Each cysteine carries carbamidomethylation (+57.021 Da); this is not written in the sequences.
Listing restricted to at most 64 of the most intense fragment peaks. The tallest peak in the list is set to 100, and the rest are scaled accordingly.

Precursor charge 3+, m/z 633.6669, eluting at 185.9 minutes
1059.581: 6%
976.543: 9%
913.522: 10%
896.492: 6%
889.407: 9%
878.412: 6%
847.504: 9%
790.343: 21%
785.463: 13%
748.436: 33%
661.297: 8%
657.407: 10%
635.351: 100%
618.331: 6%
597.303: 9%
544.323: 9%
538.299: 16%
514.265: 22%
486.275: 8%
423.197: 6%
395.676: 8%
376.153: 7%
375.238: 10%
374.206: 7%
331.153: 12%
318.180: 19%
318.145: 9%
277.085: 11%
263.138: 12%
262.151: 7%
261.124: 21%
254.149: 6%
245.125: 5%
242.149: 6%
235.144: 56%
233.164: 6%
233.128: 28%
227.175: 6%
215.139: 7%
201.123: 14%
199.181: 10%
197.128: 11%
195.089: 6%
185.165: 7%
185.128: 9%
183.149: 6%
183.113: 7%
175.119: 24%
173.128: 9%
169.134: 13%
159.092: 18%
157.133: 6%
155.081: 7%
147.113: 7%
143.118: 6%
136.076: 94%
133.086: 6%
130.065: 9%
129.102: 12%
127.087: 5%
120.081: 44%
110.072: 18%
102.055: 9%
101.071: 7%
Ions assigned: 175.12 -> y1; 262.15 -> y2; 375.24 -> y3; 538.30 -> y4; 635.35 -> y5; 318.18 -> y5^2+; 748.44 -> y6; 847.50 -> y7; 976.54 -> y8; 263.14 -> b2; 618.33 -> y5-NH3; 1059.58 -> y9-CH4SO; 235.14 -> a2; 127.09 -> internal-GP-CO; 155.08 -> internal-GP; 169.13 -> internal-VP-CO; 173.13 -> internal-LS-CO; 183.11 -> internal-LS-H2O; 197.13 -> internal-VP; 201.12 -> internal-LS; 233.13 -> internal-PY-CO; 254.15 -> internal-GPV; 261.12 -> internal-PY; 277.09 -> internal-M(ox)E; 318.15 -> internal-PYG; 374.21 -> internal-LPY; 376.15 -> internal-VM(ox)E; 514.27 -> internal-PYGPV; 102.06 -> E immonium; 136.08 -> Y immonium
Potential peptides:
#1 YVPYGPVM(ox)EVLPYLSR | near certain
PTMs: oxidation on M8
Molecular formula: C90H135N19O24S
Calculated mass: 1897.9648 Da
Mass error: +7.4 ppm
Backbone bonds with an ion: 9 of 15
Precursor neutral mass: 1897.979 Da
Residues the ladder does not order: Y1-V2, P3-M8

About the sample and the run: Species: Homo sapiens. The sample: material: breast tumour tissue (FFPE) spiked with super-SILAC mix. For digestion, trypsin was used. The fragmentation method was HCD.